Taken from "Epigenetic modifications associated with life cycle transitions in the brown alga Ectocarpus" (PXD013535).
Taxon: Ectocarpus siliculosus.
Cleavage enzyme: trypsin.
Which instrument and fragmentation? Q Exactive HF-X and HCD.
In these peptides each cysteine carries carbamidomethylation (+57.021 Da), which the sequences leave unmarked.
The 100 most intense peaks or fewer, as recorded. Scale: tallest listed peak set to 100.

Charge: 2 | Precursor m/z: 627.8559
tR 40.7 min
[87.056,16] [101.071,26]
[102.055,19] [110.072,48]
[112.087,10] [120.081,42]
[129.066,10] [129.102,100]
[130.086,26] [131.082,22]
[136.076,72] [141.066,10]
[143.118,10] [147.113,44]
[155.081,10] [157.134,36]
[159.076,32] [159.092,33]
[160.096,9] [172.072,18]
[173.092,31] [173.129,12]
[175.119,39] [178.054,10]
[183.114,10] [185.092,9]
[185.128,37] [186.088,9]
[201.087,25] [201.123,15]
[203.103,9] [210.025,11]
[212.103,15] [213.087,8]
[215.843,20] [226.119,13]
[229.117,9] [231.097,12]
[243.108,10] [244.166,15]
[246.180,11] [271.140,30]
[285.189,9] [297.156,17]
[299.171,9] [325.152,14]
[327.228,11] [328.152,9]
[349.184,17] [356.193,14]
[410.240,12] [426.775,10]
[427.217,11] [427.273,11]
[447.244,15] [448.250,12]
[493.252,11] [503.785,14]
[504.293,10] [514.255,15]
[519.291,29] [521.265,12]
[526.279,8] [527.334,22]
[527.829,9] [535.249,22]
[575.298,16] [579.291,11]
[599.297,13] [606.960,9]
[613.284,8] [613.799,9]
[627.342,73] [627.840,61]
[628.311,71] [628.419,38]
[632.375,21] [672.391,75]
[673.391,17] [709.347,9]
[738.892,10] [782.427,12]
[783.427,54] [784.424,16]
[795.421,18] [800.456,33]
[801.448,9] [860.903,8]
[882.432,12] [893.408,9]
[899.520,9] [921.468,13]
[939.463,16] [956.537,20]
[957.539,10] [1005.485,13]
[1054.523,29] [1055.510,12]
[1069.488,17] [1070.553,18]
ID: LANGVQPTEVVK (0.99)
Elemental formula: C55H95N15O18
Calculated monoisotopic mass: 1253.6980 Da
Error: -0.6 ppm
Bonds covered: 7 of 11
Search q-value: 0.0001
From protein: Small ribosomal subunit protein bS16c (rps16, D1J702)
Observed mass: 1253.697 Da
Fragment assignments: y1 at 147.113, y2 at 246.180, y6 at 672.391, y7 at 800.456, y8 at 899.520, y9 at 956.537, b2 at 185.128, b3 at 299.171, b4 at 356.193, y1-H2O at 129.102, y1-NH3 at 130.086, y7-NH3 at 783.427, a2 at 157.134, int(ANG) at 243.108, int(NGV) at 271.140, int(PTE) at 328.152, int(PTEV) at 427.217, imm. N at 87.056, imm. Q at 101.071, imm. E at 102.055, y6 isotope at 673.391, y7-NH3 isotope at 784.424, y9 isotope at 957.539
Apparently also in the isolation window: AEDGSYLAVSSR/2 at m/z 627.80, with y1 at 175.119, b2 at 201.087, y3 at 349.184, y4 at 448.250, y5 at 519.291, y6 at 632.375